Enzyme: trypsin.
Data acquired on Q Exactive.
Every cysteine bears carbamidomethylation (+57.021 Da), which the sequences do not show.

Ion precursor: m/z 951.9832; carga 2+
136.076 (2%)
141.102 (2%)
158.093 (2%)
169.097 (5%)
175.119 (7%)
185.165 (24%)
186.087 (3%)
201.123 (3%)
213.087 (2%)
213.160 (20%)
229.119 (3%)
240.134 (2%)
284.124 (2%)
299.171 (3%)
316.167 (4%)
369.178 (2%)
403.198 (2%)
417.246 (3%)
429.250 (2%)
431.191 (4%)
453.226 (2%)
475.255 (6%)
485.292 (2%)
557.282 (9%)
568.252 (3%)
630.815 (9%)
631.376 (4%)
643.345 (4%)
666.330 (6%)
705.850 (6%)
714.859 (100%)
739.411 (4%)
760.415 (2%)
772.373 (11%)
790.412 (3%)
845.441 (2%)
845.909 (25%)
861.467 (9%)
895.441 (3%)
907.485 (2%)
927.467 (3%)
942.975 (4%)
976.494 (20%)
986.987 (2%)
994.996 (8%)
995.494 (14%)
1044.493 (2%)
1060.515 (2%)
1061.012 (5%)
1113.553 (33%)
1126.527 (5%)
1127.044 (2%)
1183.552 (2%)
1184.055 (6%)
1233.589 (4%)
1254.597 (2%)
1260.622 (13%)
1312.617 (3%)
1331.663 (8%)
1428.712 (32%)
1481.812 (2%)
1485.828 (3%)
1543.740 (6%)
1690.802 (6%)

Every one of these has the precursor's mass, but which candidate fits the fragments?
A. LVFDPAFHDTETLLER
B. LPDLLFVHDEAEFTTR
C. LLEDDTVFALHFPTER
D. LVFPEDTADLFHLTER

A

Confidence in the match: 99%
Peak labels: 714.86 (y12++), 1113.55 (y9+), 1428.71 (y12+), 845.91 (y14++), 185.17 (a2+), 213.16 (b2+), 976.49 (y8+), 1260.62 (y10+), 772.37 (y13++), 630.82 (y10++), 861.47 (y7+), 557.28 (y9++), 1331.66 (y11+), 175.12 (y1+), 1543.74 (y13+), 1690.80 (y14+), 475.26 (b4+), 666.33 (y11++), 705.85 (y12-H2O++), 169.10 (internal PA), 942.98 (precursor-H2O++), 431.19 (internal FDPA), 643.35 (b6+), 316.17 (internal PAF), 631.38 (y5+), 790.41 (b7+), 568.25 (internal PAFHD), 927.47 (b8+), 895.44 (y15++), 417.25 (y3+), 284.12 (internal DPA), 760.42 (y6+), 141.10 (internal PA-CO), 453.23 (internal PAFH), 213.09 (internal DP), 158.09 (y1-NH3+)